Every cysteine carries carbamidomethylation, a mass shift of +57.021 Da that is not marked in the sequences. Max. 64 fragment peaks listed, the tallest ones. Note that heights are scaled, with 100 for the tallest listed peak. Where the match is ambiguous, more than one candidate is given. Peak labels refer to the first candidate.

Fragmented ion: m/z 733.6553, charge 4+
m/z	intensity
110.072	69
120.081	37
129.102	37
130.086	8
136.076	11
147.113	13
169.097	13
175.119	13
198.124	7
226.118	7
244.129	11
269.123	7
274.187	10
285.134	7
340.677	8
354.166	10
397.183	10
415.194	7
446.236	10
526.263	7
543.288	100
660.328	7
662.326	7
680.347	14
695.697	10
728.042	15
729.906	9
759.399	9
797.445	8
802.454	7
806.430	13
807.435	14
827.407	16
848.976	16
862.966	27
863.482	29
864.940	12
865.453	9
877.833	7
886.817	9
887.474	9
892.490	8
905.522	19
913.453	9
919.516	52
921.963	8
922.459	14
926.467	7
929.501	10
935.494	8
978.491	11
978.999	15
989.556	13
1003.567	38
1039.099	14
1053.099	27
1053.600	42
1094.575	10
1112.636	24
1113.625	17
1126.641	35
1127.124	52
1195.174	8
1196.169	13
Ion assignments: 147.11 (y1) | 446.24 (y4) | 543.29 (y5) | 680.35 (y6) | 340.68 (y6^2+) | 827.41 (y7) | 926.47 (y8) | 1094.58 (y10) | 1113.63 (y20^2+) | 354.17 (b3) | 806.43 (b14^2+) | 862.97 (b15^2+) | 919.52 (b16^2+) | 1003.57 (b18^2+) | 1053.10 (b19^2+) | 1126.64 (b20^2+) | 1195.17 (b21^2+) | 129.10 (y1-18) | 130.09 (y1-17) | 526.26 (y5-17) | 169.10 (internal PA) | 269.12 (internal PGN) | 285.13 (internal FH) | 397.18 (internal PGNQ) | 110.07 (imm. H) | 120.08 (imm. F) | 136.08 (imm. Y) | 1053.60 (b19^2+ M+1)
Assignment: (-17.03)-QLEVPRPYIAARFSILPAVFHPGNQK (90%)
Mods: cyclisation to pyroglutamate on the N-terminus | Formula: C138H211N37O34 | Error: +0.1 ppm | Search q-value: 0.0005 | Precursor neutral mass: 2930.592 Da

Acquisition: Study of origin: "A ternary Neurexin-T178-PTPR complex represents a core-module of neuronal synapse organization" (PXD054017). Species in the dataset: Mus musculus and Rattus norvegicus. For digestion, trypsin was used.